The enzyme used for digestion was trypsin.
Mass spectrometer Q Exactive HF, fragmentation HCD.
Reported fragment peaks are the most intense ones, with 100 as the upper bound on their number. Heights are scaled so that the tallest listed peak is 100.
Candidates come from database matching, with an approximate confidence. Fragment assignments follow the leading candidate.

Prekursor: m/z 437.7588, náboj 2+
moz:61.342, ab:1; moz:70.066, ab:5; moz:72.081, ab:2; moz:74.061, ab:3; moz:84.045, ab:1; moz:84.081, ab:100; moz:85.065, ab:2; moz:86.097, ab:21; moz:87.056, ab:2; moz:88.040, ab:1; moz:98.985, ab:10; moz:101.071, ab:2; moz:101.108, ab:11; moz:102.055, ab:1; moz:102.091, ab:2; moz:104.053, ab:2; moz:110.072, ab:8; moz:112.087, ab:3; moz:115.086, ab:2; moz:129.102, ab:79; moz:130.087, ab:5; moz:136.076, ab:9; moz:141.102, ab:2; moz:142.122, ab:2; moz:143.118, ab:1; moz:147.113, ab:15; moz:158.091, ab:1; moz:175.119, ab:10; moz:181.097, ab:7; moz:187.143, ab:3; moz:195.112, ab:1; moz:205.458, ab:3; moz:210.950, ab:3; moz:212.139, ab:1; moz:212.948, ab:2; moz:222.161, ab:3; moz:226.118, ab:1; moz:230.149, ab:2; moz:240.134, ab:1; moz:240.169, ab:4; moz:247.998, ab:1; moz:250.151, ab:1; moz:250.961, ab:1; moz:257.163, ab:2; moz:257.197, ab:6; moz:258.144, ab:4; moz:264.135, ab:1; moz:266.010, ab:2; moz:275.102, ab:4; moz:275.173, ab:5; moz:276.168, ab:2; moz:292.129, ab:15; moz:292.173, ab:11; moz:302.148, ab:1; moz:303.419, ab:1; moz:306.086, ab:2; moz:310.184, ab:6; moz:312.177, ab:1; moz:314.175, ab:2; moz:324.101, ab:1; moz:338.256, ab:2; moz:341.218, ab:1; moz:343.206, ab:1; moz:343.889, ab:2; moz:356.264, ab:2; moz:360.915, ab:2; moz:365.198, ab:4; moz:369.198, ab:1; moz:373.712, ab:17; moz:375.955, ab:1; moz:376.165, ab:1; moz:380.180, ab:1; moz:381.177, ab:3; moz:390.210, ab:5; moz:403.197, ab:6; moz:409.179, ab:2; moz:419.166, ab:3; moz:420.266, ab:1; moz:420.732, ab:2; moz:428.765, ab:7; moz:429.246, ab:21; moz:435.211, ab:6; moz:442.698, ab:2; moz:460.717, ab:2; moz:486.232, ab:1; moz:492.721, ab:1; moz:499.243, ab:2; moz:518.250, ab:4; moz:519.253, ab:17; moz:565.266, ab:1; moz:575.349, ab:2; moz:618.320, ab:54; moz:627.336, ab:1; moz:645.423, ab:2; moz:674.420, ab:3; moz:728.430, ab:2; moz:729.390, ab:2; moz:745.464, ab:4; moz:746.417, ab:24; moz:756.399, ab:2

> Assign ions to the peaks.
V immonium	72.081
T immonium	74.061
E-H2O immonium	84.045
K-NH3 immonium	84.081
N immonium	87.056
a1	101.108
E immonium	102.055
R-NH3 immonium	112.087
y1-NH3	158.091
y1	175.119
b2-NH3	240.169
b2	257.197
y2	276.168
b3-H2O	338.256
b3	356.264
y6-NH3²⁺	365.198
y6²⁺	373.712
y3	390.210
p-NH3²⁺	429.246
y4	519.253
y5	618.320
y6-NH3	729.390
y6	746.417

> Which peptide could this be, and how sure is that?
1. KKVENTR, 0.99

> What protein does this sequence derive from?
Calcyclin-binding protein (CACYBP, Q9HB71), residues 156 to 162.

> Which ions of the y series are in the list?
y1, y2, y3, y4, y5 and y6.